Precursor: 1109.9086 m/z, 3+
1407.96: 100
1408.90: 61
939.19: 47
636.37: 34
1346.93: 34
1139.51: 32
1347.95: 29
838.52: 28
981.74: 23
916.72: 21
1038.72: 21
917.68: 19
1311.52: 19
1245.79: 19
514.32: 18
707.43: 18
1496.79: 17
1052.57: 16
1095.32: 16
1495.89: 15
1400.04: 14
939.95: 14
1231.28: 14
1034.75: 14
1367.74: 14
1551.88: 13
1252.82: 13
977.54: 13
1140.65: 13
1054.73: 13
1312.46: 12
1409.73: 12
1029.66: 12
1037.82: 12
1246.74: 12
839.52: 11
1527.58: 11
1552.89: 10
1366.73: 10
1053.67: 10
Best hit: LLGDDPKEEEKLESHLQNLSTLMAPTYKK
Confidence in the match: 90%
Formula: C146H239N37O49S; Calculated mass: 3326.7068 Da; Source protein: Methylcytosine dioxygenase TET2 (TET2, Q6N021); Organism: Homo sapiens
Labelled peaks: 514.32 -> b5; 636.37 -> y5; 707.43 -> y6; 838.52 -> y7; 839.52 -> y7 isotope; 916.72 -> y16^2; 939.19 -> y24^3; 977.54 -> y25^3; 981.74 -> b17^2; 1029.66 -> b18-H2O^2; 1034.75 -> y27^3; 1037.82 -> y18^2; 1038.72 -> b18^2; 1052.57 -> y9; 1053.67 -> y9 isotope; 1095.32 -> b19^2; 1139.51 -> y10; 1140.65 -> y10 isotope; 1245.79 -> b22^2; 1252.82 -> y11; 1311.52 -> b23^2; 1346.93 -> b24^2; 1366.73 -> y12; 1367.74 -> b12; 1407.96 -> y24^2; 1496.79 -> b13; 1527.58 -> b27^2

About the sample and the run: Proteins were subjected to digestion with trypsin. The peptide ions were fragmented by CID; the mass spectrometer was LTQ Orbitrap Elite. Fragment masses are of low resolution, good to about 0.5 m/z.